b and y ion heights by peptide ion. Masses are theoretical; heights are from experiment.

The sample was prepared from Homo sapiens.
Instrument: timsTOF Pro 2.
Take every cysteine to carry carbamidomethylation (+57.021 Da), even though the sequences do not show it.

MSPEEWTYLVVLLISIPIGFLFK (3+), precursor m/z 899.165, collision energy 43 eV
407.265 94 y3
611.355 51 y5
760.297 62 b6
821.492 100 y7
1021.608 55 y9
1137.492 50 b9
1335.629 66 b11

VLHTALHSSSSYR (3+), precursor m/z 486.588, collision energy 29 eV
338.182 7 y2
350.219 54 b3
412.188 41 y7(2+)
425.214 35 y3
451.266 59 b4
504.249 62 y9(2+)
512.246 79 y4
522.303 59 b5
554.773 63 y10(2+)
599.278 62 y5
623.302 92 y11(2+)
635.388 75 b6
679.844 53 y12(2+)
686.310 38 y6
823.369 44 y7
936.453 100 y8
946.510 7 b9
1007.490 41 y9
1108.538 29 y10

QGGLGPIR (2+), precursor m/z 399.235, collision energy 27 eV
385.256 61 y3
442.277 80 y4
555.361 37 y5
612.383 31 y6
623.351 41 b7
669.404 100 y7

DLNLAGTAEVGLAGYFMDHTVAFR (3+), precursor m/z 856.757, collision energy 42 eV
343.161 92 b3
456.245 65 b4
492.293 51 y4
527.282 40 b5
562.271 72 y9(2+)
672.314 66 y11(2+)
685.352 56 b7
707.832 100 y12(2+)
730.399 65 y6
764.374 44 y13(2+)
842.419 84 y15(2+)
845.426 74 y7
906.941 65 y16(2+)
976.467 55 y8
1021.494 57 y19(2+)
1057.012 71 y20(2+)
1113.554 36 y21(2+)
1123.535 63 y9
1343.620 48 y11

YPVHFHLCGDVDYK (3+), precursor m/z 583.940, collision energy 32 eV
310.176 81 y2
391.193 70 b6(2+)
497.251 36 b4
627.285 52 y10(2+)
639.298 45 y5
695.814 58 y11(2+)
696.320 30 y6
720.822 100 b12(2+)
781.378 46 b6
793.875 54 y13(2+)
894.462 29 b7
969.435 51 y8
1106.494 34 y9

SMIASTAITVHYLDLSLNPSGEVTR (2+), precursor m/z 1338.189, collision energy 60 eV
332.164 9 b3
375.235 67 y3
591.281 26 b6
648.331 90 y6
662.318 84 b7
745.384 100 y7
775.402 64 b8
859.427 38 y8
876.450 63 b9
972.511 77 y9
1059.543 82 y10
1112.577 44 b11
1172.627 65 y11
1275.640 37 b12
1287.654 37 y12
1400.738 73 y13

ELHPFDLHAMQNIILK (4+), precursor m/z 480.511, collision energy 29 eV
260.197 29 y2
373.281 100 y3
380.193 34 b3
596.284 73 b10(2+)
660.314 93 b11(2+)
739.341 50 b6
770.421 69 y13(2+)
830.419 39 b14(2+)
852.425 43 b7
859.507 27 y7
930.544 45 y8
989.484 55 b8
1060.521 31 b9

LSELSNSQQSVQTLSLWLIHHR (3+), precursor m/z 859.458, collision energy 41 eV
312.178 22 y2
330.166 21 b3
338.206 47 y5(2+)
443.250 49 b4
449.237 22 y3
530.282 19 b5
562.321 57 y4
587.846 28 y9(2+)
638.370 39 y10(2+)
644.325 19 b6
675.405 97 y5
702.399 26 y11(2+)
731.357 21 b7
751.933 77 y12(2+)
795.449 49 y13(2+)
859.416 34 b8
859.478 67 y14(2+)
861.484 63 y6
923.508 71 y15(2+)
967.024 40 y16(2+)
974.568 28 y7
987.474 7 b9
1024.045 36 y17(2+)
1061.600 32 y8
1067.561 100 y18(2+)
1124.103 31 y19(2+)
1173.575 18 b11
1174.684 16 y9
1188.625 38 y20(2+)
1201.627 28 b21(2+)
1232.141 19 y21(2+)
1275.732 28 y10
1403.791 45 y11
1589.891 10 y13

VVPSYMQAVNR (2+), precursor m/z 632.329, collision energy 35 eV
289.162 50 y2
388.230 3 y3
459.267 36 y4
546.292 24 b5
587.326 100 y5
677.333 26 b6
718.366 55 y6
881.430 20 y7
968.462 54 y8
1065.515 34 y9

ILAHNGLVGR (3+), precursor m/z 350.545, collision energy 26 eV
376.712 100 y7(2+)
412.230 91 y8(2+)
501.314 75 y5
615.357 88 y6
752.416 70 y7
823.453 9 y8

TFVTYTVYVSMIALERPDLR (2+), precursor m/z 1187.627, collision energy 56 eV
288.203 88 y2
500.283 82 y4
612.303 100 b5
656.384 64 y5
713.350 48 b6
785.426 57 y6
812.419 43 b7
898.510 80 y7
1213.672 69 y10
1292.623 32 b11

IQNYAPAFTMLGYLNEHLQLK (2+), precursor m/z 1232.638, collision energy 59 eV
356.193 67 b3
388.255 8 y3
501.340 72 y4
519.256 84 b4
590.293 80 b5
687.346 85 b6
758.383 26 b7
767.441 48 y6
881.484 60 y7
994.568 100 y8
1006.499 83 b9
1137.540 66 b10
1214.653 92 y10
1327.737 36 y11
1470.709 70 b13